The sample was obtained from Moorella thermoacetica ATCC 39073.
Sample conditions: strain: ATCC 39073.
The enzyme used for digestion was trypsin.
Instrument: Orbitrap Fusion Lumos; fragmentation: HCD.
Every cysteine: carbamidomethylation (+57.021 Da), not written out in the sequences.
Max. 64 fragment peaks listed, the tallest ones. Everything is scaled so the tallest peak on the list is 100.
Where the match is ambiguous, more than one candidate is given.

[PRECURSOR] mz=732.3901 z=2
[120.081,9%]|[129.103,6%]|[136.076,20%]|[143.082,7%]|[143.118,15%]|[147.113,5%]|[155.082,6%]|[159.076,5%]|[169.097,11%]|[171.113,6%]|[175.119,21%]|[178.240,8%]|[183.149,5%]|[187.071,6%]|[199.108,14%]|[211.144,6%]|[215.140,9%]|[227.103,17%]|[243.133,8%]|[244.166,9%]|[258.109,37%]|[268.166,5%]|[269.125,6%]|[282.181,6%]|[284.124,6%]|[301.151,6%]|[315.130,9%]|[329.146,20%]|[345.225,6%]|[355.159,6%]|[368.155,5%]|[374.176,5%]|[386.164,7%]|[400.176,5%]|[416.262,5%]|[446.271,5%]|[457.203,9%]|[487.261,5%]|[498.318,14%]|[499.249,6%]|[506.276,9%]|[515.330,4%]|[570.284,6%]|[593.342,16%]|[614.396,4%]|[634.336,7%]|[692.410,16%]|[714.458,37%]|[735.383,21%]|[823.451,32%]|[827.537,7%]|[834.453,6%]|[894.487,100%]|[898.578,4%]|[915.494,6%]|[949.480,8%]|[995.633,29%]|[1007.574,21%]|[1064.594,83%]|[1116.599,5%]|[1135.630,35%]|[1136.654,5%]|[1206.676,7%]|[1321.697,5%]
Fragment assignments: y1+ at 175.119, y3+ at 345.225, y4+ at 446.271, y5+ at 593.342, y6+ at 692.410, y7+ at 823.451, y8+ at 894.487, y9+ at 1007.574, y10+ at 1064.594, y11+ at 1135.630, y12+ at 1206.676, y13+ at 1321.697, b2+ at 143.082, b3+ at 258.109, b4+ at 329.146, b6+ at 457.203, b7+ at 570.284, a4+ at 301.151, int GI-CO at 143.118, int TG at 159.076, int GI at 171.113, int AD at 187.071, int DAAG at 315.130, imm(F) at 120.081
Peptide call: AADAAGIAMVFTGIR
Assignment confidence: almost certain, 99%
Matched intensity: 57% | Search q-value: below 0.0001
Probably co-isolated: LEPEPALPPLIFK (2+), giving y1+ at 147.113, b2+ at 243.133, y6+ at 714.458, y7+ at 827.537, y8+ at 898.578, y9+ at 995.633